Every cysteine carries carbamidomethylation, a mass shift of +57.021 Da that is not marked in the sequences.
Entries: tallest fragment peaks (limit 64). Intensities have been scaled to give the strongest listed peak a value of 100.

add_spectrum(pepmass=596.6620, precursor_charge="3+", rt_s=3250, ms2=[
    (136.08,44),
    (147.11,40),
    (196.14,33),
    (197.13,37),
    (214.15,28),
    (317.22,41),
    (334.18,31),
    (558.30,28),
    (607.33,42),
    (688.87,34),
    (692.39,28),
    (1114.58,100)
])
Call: QLVAYVGLDHFLDGLK [probable]
Theoretical neutral mass: 1786.9618 Da
Error: +1.3 ppm
Explained intensity: 86%
Cleavages seen: 6 of 15
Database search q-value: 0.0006
Protein: Aminopeptidase N (RAM_34975, A0A9R0P384)
Protein positions: 400-415
Precursor neutral mass: 1786.964 Da
What each peak is:
- imm(Y), 136.08
- y1, 147.11
- a2, 214.15
- y3, 317.22
- internal-VAY, 334.18
- b5-NH3, 558.30
- y11^2, 607.33
- y12^2, 688.87
- y6, 692.39
- y10, 1114.58

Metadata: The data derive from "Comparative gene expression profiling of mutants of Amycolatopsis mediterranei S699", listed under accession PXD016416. The biological source of the sample is Amycolatopsis mediterranei S699. Conditions of this sample: material: cells. The enzyme used for digestion was trypsin. Acquisition instrument: Q Exactive.